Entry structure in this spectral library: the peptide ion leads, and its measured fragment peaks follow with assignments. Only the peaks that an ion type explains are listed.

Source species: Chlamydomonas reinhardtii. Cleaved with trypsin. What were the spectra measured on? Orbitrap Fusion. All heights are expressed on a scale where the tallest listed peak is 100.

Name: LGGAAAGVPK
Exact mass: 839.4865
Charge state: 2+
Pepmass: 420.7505
|mz|height (%)|Ion|
|---|---|---|
|244.165|100|y2|
|727.410|72|y9|
|171.113|21|b2|
|670.387|21|y8|
|542.330|18|y6|
|129.102|15|y1-H2O|
|147.113|14|y1|
|228.134|13|b3|
|226.155|12|y2-H2O|
|257.125|12|int GGAA|
|471.293|12|y5|
|143.118|12|a2|
|325.187|10|int AGVP|
|400.255|8|y4|
Conf.: high, 99%

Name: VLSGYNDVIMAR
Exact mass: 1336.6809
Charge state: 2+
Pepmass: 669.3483
|mz|height (%)|Ion|
|---|---|---|
|1125.534|100|y10|
|185.165|57|a2|
|818.419|33|y7|
|213.160|28|b2|
|1038.503|25|y9|
|490.280|19|y4|
|589.349|17|y5|
|704.375|14|y6|
|377.196|14|y3|
|981.481|12|y8|
|136.076|11|imm Y|
|660.342|10|precursor-H2O^2|
|175.119|7|y1|
|563.272|6|y10^2|
|246.156|5|y2|
|1238.621|5|y11|
|300.191|5|b3|
|491.245|4|y8^2|
|308.124|4|int SGY|
|619.813|4|y11^2|
|201.123|3|int LS|
|1107.524|3|y10-H2O|
|1108.507|3|y10-NH3|
|554.266|3|y10-H2O^2|
|339.203|2|b4-H2O|
|173.128|2|int LS-CO|
|749.346|2|b7|
|422.166|2|int SGYN|
|801.392|2|y7-NH3|
|278.113|1|int YN|
|510.752|1|y9-H2O^2|
|329.146|1|int NDV|
Conf.: high, 99%

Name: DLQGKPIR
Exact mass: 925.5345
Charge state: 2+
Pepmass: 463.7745
|mz|height (%)|Ion|
|---|---|---|
|201.123|100|a2|
|570.371|91|y5|
|698.430|51|y6|
|385.256|49|y3|
|341.204|29|y6-NH3^2|
|229.118|18|b2|
|349.718|17|y6^2|
|681.403|16|y6-NH3|
|175.119|13|y1|
|406.261|9|y7^2|
|513.351|9|y4|
|368.229|7|y3-NH3|
|454.769|6|precursor-H2O^2|
|101.071|5|imm Q|
|455.764|5|precursor-NH3^2 M+1|
|357.177|5|b3|
|455.259|4|precursor-NH3^2|
Conf.: high, 99%

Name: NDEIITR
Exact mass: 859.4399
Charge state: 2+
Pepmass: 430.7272
|mz|height (%)|Ion|
|---|---|---|
|389.250|100|y3|
|502.335|91|y4|
|631.377|62|y5|
|276.166|52|y2|
|230.077|45|b2|
|746.404|36|y6|
|359.120|34|b3|
|175.119|28|y1|
|202.082|22|a2|
|259.140|19|y2-NH3|
|613.367|16|y5-H2O|
|213.050|13|b2-NH3|
|215.139|10|int IT|
|212.066|9|b2-H2O|
|245.077|8|int DE|
|342.093|8|b3-NH3|
|158.092|6|y1-NH3|
|372.224|5|y3-NH3|
|728.398|5|y6-H2O|
Conf.: high, 99%

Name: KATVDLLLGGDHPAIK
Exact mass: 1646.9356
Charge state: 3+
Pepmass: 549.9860
|mz|height (%)|Ion|
|---|---|---|
|794.416|100|y8|
|741.450|75|b7|
|628.366|67|b6|
|428.286|58|y4|
|907.499|45|y9|
|129.102|42|y1-H2O|
|454.253|28|y9^2|
|147.113|23|y1|
|737.393|20|y7|
|260.197|20|y2|
|173.128|19|int TV-CO|
|515.282|18|b5|
|610.356|15|b6-H2O|
|565.346|14|y5|
|713.456|13|a7|
|201.123|13|int TV|
|110.071|12|imm H|
|342.202|11|int DLL|
|169.097|11|int PA|
|397.711|10|y8^2|
|316.150|9|int TVD|
|387.187|9|int ATVD|
|283.176|8|y5^2|
|130.086|8|y1-NH3|
|367.136|8|int GGDH|
|544.311|8|precursor-NH3^3|
|510.795|8|y10^2|
|429.234|7|int TVDL|
|497.273|7|b5-H2O|
|776.405|7|y8-H2O|
|242.186|7|y2-H2O|
Conf.: high, 99%